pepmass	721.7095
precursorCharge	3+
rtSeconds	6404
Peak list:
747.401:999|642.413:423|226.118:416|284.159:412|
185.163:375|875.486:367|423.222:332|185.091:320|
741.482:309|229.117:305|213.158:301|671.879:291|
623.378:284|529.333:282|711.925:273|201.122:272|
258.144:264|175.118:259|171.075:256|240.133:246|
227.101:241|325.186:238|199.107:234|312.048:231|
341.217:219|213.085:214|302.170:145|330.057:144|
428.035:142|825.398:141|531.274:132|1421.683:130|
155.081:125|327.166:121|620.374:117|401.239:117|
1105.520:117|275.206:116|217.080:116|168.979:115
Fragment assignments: 423.222 = y(3) | 747.401 = y(6) | 1105.520 = y(9) | 529.333 = b(5) | 642.413 = b(6) | 741.482 = b(7) | 258.144 = y(2)-H2O | 284.159 = int TSL-H2O | 302.170 = int TSL | 325.186 = int PQV | 401.239 = int TSLV
Peptide call: KTSLVIVESTDDQPQVFEK
Assignment confidence: 0.90
Mods: none
Calculated mass: 2162.1107 Da
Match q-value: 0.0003
Measured neutral mass: 2162.107 Da
Order not shown by the fragments: K1-V5, E8-T10, D11-Q13, P14-V16, F17-K19

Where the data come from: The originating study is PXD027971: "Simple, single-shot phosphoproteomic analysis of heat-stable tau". Species listed for the study: Macaca mulatta and Rattus norvegicus. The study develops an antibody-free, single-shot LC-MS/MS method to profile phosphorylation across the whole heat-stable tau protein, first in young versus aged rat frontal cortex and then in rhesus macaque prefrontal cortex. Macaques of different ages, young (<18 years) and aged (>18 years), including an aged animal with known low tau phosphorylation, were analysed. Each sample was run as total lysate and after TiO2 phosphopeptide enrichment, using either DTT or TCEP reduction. Proteins were digested with trypsin. Mass spectrometer used: Q Exactive.